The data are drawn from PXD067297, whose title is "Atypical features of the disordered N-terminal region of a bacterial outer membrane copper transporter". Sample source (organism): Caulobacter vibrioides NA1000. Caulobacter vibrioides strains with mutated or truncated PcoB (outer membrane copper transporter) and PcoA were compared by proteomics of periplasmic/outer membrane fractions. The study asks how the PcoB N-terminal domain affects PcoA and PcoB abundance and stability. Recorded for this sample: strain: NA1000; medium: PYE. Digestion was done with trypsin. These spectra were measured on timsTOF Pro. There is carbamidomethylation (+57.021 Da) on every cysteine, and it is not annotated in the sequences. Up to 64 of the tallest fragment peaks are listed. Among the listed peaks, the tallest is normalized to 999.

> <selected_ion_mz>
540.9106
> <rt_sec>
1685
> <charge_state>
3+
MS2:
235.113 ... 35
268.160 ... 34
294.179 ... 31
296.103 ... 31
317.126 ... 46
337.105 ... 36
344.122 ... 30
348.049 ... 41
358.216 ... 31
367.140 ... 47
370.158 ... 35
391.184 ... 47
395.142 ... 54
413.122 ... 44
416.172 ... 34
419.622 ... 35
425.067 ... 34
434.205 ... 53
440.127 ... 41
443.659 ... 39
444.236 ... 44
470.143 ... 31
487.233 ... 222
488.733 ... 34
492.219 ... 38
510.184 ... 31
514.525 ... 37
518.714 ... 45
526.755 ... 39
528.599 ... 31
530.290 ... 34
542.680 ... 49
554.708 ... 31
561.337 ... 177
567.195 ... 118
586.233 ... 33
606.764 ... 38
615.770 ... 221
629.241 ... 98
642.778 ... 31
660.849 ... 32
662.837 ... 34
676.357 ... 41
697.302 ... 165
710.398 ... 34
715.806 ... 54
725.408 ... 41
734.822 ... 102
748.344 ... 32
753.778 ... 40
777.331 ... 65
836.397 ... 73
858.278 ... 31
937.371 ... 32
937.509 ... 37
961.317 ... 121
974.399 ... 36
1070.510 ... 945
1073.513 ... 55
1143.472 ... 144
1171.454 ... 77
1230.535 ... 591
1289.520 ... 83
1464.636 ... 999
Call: GVAYCPHCDGPLFK
Reliability: near certain, 99%
Next best: n/a
Mods: only the fixed ones
Formula: C72H105N19O20S2
Monoisotopic mass: 1619.7225 Da
Bond coverage: 9 of 13
Protein: Thioredoxin reductase (CCNA_03013, A0A0H3CAI8)
Neutral mass: 1619.710 Da
Order not fixed by the main ion series: G1-V2, G10-L12, F13-K14
Fragment annotation:
| m/z | ion |
|---|---|
| 1464.636 | y(12) |
| 1070.510 | y(9) |
| 1230.535 | y(10) |
| 487.233 | y(8)^2 |
| 615.770 | y(10)^2 |
| 561.337 | y(5) |
| 697.302 | y(11)^2 |
| 567.195 | PHCDG internal |
| 836.397 | y(7) |
| 413.122 | HCD internal |
| 676.357 | y(6) |
| 526.755 | y(9)-H2O^2 |
| 606.764 | y(10)-H2O^2 |
| 294.179 | y(2) |
| 470.143 | HCDG internal |